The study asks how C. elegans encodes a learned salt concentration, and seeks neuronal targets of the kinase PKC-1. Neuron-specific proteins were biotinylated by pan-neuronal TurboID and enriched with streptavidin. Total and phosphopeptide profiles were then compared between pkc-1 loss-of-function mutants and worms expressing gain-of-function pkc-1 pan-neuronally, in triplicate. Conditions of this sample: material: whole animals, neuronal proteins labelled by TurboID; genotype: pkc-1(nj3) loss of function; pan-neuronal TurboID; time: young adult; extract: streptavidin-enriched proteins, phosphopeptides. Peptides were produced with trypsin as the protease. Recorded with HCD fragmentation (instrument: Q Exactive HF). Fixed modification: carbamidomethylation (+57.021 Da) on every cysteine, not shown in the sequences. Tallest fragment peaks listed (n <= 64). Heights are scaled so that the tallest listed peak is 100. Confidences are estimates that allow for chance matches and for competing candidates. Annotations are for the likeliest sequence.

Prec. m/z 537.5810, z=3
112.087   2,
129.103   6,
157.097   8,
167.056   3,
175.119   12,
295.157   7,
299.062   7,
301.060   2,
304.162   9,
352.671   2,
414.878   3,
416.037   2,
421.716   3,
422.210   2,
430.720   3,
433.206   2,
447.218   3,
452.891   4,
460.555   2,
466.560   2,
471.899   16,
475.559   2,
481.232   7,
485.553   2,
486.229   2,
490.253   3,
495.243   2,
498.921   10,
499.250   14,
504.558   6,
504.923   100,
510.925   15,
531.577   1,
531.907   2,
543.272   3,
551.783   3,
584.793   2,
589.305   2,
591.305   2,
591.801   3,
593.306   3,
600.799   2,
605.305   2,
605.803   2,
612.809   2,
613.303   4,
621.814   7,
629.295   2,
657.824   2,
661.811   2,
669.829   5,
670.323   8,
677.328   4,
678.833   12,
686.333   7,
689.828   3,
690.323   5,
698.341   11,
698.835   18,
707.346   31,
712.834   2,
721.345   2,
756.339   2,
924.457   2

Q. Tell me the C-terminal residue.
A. Arginine (R)

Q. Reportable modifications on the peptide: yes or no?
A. Yes. Mods: phosphorylation on T5.

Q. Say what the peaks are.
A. immonium R-NH3 at 112.087; a_2 at 129.103; b_2 at 157.097; y_1 at 175.119; y_4^2 at 295.157; y_2 at 304.162; y_5^2 at 352.671; y_6-H2O^2 at 421.716; y_6-NH3^2 at 422.210; y_6^2 at 430.720; y_3 at 433.206; y_11^3 at 485.553; y_7^2 at 495.243; y_12^3 at 504.558; precursor-H3PO4^3 at 504.923; precursor-H2O^3 at 531.577; precursor-NH3^3 at 531.907; y_8-NH3^2 at 543.272; y_8^2 at 551.783; y_4 at 589.305; y_9-H3PO4^2 at 593.306; b_11-H3PO4^2 at 605.305; b_11-H3PO4^2 M+1 at 605.803; y_10-H3PO4^2 at 621.814; b_12-H3PO4^2 at 669.829; y_11-H3PO4^2 at 678.833; y_12-H3PO4^2 at 707.346; y_12^2 at 756.339; b_9-H3PO4 at 924.457

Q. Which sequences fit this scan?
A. VGNGT(ph)LERDREER
Assignment confidence: 99%